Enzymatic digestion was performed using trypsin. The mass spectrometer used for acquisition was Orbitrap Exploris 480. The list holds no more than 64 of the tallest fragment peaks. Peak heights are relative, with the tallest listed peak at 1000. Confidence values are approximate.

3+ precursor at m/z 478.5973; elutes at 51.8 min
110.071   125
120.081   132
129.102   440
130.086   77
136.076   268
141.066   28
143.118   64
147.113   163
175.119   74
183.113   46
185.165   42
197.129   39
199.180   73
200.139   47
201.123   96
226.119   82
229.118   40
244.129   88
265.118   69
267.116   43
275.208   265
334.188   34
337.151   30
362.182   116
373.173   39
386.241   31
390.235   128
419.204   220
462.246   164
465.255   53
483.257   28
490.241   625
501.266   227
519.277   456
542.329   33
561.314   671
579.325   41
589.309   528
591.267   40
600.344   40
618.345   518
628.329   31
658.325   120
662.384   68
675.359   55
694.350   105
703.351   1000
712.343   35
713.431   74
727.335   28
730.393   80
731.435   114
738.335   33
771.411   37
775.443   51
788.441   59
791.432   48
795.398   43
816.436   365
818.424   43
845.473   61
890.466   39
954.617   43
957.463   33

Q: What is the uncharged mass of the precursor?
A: Applying (m/z − 1.00728) × 3 yields 1432.770 Da.

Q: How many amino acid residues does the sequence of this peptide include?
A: Length: 13 residues.

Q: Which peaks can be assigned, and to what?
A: y1 (147.113); y2 (275.208); y3 (390.235); y4 (519.277); y5 (618.345); y6 (731.435); y7 (845.473); b3 (362.182); b4 (419.204); b5 (490.241); b6 (589.309); b7 (703.351); b8 (816.436); y1-H2O (129.102); y1-NH3 (130.086); y4-H2O (501.266); a2 (197.129); a3 (334.188); a5 (462.246); a6 (561.314); a7 (675.359); a8 (788.441); int(VE-CO) (201.123); int(VE) (229.118); int(DK) (244.129); int(EDK) (373.173); immonium H (110.071)

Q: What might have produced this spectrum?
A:
- [-17.0265]-QLHGAVNLVEDKK: confident, 99%